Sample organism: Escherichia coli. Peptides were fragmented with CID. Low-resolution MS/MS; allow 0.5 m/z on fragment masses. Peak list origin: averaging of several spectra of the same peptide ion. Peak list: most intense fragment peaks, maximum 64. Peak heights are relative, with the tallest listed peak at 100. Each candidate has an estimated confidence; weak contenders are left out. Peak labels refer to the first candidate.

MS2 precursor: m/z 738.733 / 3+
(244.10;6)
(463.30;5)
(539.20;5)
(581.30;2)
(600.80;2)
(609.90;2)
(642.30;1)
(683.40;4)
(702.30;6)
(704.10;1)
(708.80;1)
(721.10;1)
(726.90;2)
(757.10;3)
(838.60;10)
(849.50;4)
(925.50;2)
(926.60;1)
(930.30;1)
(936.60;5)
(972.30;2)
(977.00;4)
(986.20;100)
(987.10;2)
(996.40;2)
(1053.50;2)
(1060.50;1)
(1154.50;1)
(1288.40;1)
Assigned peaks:
244.10	y2 +PK
539.20	y5 +PVV
702.30	y6 +Y
849.50	y7 +F
1053.50	y9 +GF
1154.50	y10 +T
1060.50	b9
581.30	b10(2+) +T
683.40	b12(2+) +GF
838.60	b14(2+) +FY
936.60	b16(2+) +PV
986.20	b17(2+) +V
600.80	b11-H2O(2+)
977.00	b17-H2O(2+)
Rank 1: ELQKEGIYVTGFFYPVVPK [0.99]
Modified residues: none
Formula: C108H160N22O28
Theoretical neutral mass: 2213.1772 Da
Cleavages seen: 7 of 18
Protein match: 2-amino-3-ketobutyrate coenzyme A ligase (kbl, P0AB77)
Species: Escherichia coli